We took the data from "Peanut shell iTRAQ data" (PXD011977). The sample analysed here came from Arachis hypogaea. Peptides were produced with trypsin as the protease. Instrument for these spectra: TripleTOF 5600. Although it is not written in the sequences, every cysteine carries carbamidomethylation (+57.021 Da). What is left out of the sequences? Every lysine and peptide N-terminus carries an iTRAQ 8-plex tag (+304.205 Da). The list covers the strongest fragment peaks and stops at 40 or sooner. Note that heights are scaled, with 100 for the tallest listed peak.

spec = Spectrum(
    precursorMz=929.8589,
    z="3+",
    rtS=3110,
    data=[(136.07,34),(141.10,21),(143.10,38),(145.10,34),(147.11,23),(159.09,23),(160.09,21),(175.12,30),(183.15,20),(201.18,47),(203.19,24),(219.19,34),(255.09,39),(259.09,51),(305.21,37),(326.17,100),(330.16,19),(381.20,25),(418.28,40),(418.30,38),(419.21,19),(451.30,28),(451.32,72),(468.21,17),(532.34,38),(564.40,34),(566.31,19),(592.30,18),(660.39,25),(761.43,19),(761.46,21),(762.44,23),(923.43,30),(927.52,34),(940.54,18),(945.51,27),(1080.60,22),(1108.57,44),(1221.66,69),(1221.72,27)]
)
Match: LNAGTPSYLPLDMASAADMLK
Confidence in the match: 0.90
Close rivals: nothing close
Modifications: only the fixed ones; Calculated mass: 2786.4808 Da; Bond coverage: 9 of 20; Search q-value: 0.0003; Measured neutral mass: 2786.555 Da
Ions assigned: 136.07 imm. Y, 418.30 b1, 451.32 y1, 532.34 b2, 564.40 y2, 660.39 b4, 761.43 b5, 927.52 b7-H2O, 945.51 b7, 1108.57 b8, 1221.66 b9